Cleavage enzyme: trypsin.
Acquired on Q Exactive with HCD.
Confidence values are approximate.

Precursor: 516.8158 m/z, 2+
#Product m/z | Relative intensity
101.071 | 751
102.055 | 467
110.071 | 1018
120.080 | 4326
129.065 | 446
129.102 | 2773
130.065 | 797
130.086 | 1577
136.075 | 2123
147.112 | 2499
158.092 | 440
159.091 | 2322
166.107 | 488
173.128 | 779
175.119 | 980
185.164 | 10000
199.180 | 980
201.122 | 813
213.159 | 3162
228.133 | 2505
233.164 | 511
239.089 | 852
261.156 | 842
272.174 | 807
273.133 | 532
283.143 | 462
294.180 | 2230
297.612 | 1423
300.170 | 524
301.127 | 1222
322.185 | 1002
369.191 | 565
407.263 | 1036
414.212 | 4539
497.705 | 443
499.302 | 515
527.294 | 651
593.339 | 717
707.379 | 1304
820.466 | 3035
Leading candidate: VIINWIFK [99%]
Mods: none | Precursor mass error: +0.3 ppm | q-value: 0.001 | Protein: Vacuolar fusion protein MON1 (DASC09_006330, A0AAV5QEX9) | Position in protein: 796-803 | Measured neutral mass: 1031.617 Da | Order not shown by the fragments: V1-I2
Marked peaks: {"y1+": 147.112, "y2+": 294.180, "y3+": 407.263, "y4+": 593.339, "y5+": 707.379, "y6+": 820.466, "b2+": 213.159, "y1-H2O+": 129.102, "y1-NH3+": 130.086, "a2+": 185.164, "internal IN": 228.133, "internal IF-CO": 233.164, "internal IF": 261.156, "internal WI-CO": 272.174, "internal NW-CO": 273.133, "internal WI": 300.170, "internal NW": 301.127, "internal INW": 414.212, "internal IINW": 527.294, "imm(F)": 120.080, "imm(W)": 159.091}